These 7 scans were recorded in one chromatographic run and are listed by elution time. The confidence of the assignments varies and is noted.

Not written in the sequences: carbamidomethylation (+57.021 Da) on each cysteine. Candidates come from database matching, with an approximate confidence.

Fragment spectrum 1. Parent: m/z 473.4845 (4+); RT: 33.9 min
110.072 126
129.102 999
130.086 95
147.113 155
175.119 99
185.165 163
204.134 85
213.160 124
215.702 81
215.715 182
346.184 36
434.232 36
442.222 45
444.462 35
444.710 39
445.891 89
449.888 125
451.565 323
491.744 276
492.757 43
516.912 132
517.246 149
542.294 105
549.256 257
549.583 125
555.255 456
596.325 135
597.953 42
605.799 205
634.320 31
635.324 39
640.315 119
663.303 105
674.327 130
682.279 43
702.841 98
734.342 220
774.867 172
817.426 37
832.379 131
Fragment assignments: [(175.12, "y1+"), (346.18, "y3+"), (596.33, "y5+"), (434.23, "y7++"), (491.74, "y8++"), (549.26, "y9++"), (605.80, "y10++"), (674.33, "y11++"), (449.89, "y11+++"), (702.84, "y12++"), (774.87, "y14++"), (516.91, "y14+++"), (832.38, "y15++"), (555.26, "y15+++"), (597.95, "y16+++"), (110.07, "immonium H"), (517.25, "y14+++ M+1")]
What it could be:
1. VKN[+0.9840]GSGHIDDRDHLGNR (90%)

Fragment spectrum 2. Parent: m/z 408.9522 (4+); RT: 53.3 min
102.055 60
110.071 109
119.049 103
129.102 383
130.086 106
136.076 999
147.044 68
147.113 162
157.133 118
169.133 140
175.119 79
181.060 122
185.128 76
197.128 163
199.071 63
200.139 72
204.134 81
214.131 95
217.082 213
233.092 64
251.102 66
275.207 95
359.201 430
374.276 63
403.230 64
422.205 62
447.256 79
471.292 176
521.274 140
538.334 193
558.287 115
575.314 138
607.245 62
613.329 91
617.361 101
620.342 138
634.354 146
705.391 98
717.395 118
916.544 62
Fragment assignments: [(147.11, "y1+"), (275.21, "y2+"), (374.28, "y3+"), (617.36, "y5+"), (916.54, "y8+"), (613.33, "y11++"), (129.10, "y1-H2O+"), (130.09, "y1-NH3+"), (251.10, "a2+"), (102.06, "immonium E"), (110.07, "immonium H"), (136.08, "immonium Y")]
What it could be:
1. YDEN[+0.9840]GHSVINEVKK (80%)

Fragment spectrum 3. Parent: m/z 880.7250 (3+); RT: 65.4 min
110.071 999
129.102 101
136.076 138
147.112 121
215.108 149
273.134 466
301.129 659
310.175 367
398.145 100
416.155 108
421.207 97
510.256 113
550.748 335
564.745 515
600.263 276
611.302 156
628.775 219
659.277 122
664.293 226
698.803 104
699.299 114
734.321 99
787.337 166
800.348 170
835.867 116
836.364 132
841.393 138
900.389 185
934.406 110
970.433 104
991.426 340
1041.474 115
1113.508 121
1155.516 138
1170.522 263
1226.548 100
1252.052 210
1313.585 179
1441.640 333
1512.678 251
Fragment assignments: [(147.11, "y1+"), (310.18, "y2+"), (510.26, "y4+"), (611.30, "y5+"), (841.39, "y7+"), (970.43, "y8+"), (1041.47, "y9+"), (1155.52, "y10+"), (1226.55, "y11+"), (1313.59, "y12+"), (1441.64, "y14+"), (1512.68, "y15+"), (1170.52, "y23++"), (1252.05, "y24++"), (301.13, "b2+"), (416.16, "b3+"), (659.28, "b6+"), (787.34, "b7+"), (934.41, "b8+"), (991.43, "b9+"), (564.75, "b10++"), (600.26, "b11++"), (628.78, "b12++"), (664.29, "b13++"), (800.35, "b16++"), (835.87, "b17++"), (900.39, "b18++"), (129.10, "y1-H2O+"), (421.21, "y3-H2O+"), (398.15, "b3-H2O+"), (698.80, "b14-H2O++"), (699.30, "b14-NH3++"), (734.32, "b15-H2O++"), (273.13, "a2+"), (110.07, "immonium H"), (136.08, "immonium Y"), (836.36, "b17++ M+1")]
What it could be:
1. HYDSGVQFGHAGASANAESE[+14.0157]TAEYK (85%)

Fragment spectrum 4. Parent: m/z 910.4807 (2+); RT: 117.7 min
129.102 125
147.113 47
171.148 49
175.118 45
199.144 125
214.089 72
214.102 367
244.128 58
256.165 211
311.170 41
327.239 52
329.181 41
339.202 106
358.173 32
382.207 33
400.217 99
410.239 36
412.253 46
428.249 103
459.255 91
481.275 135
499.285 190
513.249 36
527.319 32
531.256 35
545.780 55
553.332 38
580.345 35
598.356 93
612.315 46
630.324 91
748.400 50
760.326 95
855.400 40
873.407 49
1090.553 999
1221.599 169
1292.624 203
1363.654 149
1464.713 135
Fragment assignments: [(147.11, "y1+"), (748.40, "y8+"), (1090.55, "y12+"), (545.78, "y12++"), (1221.60, "y13+"), (1292.62, "y14+"), (1464.71, "y16+"), (199.14, "b2+"), (256.17, "b3+"), (527.32, "b6+"), (598.36, "b7+"), (129.10, "y1-H2O+"), (580.35, "b7-H2O+"), (171.15, "a2+"), (244.13, "internal TAA"), (329.18, "internal GVTA")]
What it could be:
1. VVGVTAAMPSGTGMSAAIAK via the M+1 peak (75%)
2. VVGVTAAMPSGTGLSAAMAK via the M+1 peak (15%)
The evidence is split between these peptides.

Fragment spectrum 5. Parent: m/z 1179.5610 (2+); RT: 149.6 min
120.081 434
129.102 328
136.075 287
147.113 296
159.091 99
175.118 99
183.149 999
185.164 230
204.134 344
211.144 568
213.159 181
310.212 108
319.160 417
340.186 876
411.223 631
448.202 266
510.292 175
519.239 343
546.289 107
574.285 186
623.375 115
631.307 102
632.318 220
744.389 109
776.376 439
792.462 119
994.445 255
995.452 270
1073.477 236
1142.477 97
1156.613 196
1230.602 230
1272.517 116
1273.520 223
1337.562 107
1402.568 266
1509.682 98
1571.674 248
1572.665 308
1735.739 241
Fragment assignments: [(147.11, "y1+"), (204.13, "y2+"), (319.16, "y3+"), (448.20, "y4+"), (519.24, "y5+"), (632.32, "y6+"), (776.38, "y8+"), (994.45, "y10+"), (1272.52, "y12+"), (1571.67, "y15+"), (213.16, "b2+"), (310.21, "b3+"), (623.38, "b6+"), (129.10, "y1-H2O+"), (1337.56, "y13-CH4SO+"), (185.16, "a2+"), (340.19, "internal PIE"), (411.22, "internal PIEA"), (574.29, "internal PIEAY"), (631.31, "internal PIEAYG"), (136.08, "immonium Y"), (995.45, "y10+ M+1"), (1273.52, "y12+ M+1"), (1572.67, "y15+ M+1")]
What it could be:
1. VLPIEAYGIEM[+15.9949]MSMGSLAEDGK via the M+1 peak (55%)
2. VLPIEAYGIEMM[+15.9949]SMGSLAEDGK via the M+1 peak (40%)
Same sequence; the site is what is uncertain.

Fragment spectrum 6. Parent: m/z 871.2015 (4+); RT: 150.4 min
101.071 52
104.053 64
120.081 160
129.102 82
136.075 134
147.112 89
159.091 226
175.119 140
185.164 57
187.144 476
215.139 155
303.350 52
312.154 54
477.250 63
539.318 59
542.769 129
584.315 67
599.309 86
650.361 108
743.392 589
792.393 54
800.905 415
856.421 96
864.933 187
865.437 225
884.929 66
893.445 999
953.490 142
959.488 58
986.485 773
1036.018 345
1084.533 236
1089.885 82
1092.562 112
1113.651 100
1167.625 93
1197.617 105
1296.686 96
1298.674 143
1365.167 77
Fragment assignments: [(175.12, "y1+"), (959.49, "y8+"), (650.36, "y11++"), (743.39, "y13++"), (800.91, "y14++"), (864.93, "y15++"), (893.45, "y16++"), (986.49, "y17++"), (1036.02, "y18++"), (1092.56, "y19++"), (1365.17, "y24++"), (1089.89, "y29+++"), (215.14, "b2+"), (1167.63, "b11+"), (584.32, "b11++"), (1298.67, "b12+"), (792.39, "y14-NH3++"), (856.42, "y15-NH3++"), (884.93, "y16-NH3++"), (187.14, "a2+"), (312.15, "internal PVD"), (539.32, "internal PVDKV"), (101.07, "immonium Q"), (104.05, "immonium M"), (136.08, "immonium Y"), (159.09, "immonium W"), (865.44, "y15++ M+1")]
What it could be:
1. TIPVDKVLDDAMIVWGQN[+0.9840]GEALRPEQGYPIR (90%)

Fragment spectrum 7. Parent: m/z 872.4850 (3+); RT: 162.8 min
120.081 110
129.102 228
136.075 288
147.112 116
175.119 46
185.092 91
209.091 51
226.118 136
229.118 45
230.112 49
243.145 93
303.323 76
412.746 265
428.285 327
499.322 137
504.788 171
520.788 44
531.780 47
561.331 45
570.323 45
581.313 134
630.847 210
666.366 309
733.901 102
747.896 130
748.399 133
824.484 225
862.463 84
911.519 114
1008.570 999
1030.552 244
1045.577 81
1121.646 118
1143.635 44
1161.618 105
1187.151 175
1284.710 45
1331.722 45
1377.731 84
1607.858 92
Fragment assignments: [(147.11, "y1+"), (428.29, "y4+"), (499.32, "y5+"), (824.48, "y8+"), (412.75, "y8++"), (911.52, "y9+"), (1008.57, "y10+"), (504.79, "y10++"), (1121.65, "y11+"), (561.33, "y11++"), (1284.71, "y12+"), (1187.15, "y23++"), (243.15, "b2+"), (531.78, "b10++"), (1161.62, "b11+"), (581.31, "b11++"), (630.85, "b12++"), (1331.72, "b13+"), (666.37, "b13++"), (747.90, "b14++"), (1607.86, "b15+"), (129.10, "y1-H2O+"), (226.12, "b2-NH3+"), (185.09, "internal PS"), (229.12, "internal VE"), (230.11, "internal QT"), (136.08, "immonium Y"), (748.40, "b14++ M+1")]
What it could be:
1. NKGVQTLLDAVVAYLPSPVEAPAIK and a sodium ion in place of a proton (+21.982 Da), position not fixed by the fragments (90%)

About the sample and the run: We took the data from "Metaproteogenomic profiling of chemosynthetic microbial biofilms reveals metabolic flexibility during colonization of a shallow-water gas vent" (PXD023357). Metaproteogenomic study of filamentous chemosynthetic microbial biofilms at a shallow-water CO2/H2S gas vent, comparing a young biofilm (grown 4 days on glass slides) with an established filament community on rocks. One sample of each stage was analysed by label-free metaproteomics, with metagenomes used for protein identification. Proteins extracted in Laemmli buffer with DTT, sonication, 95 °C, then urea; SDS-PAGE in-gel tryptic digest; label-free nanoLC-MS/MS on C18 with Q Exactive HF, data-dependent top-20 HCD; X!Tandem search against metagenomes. The sample: organism: microbial mat metagenome (Epsilon- and Gammaproteobacteria); material: filamentous microbial biofilm; setting: shallow-water marine gas vent, about 3 m depth; extract: total protein, Laemmli buffer and urea, in-gel trypsin digest; method: label-free nanoLC-MS/MS, C18, Q Exactive HF, data-dependent acquisition. The sample was digested using trypsin.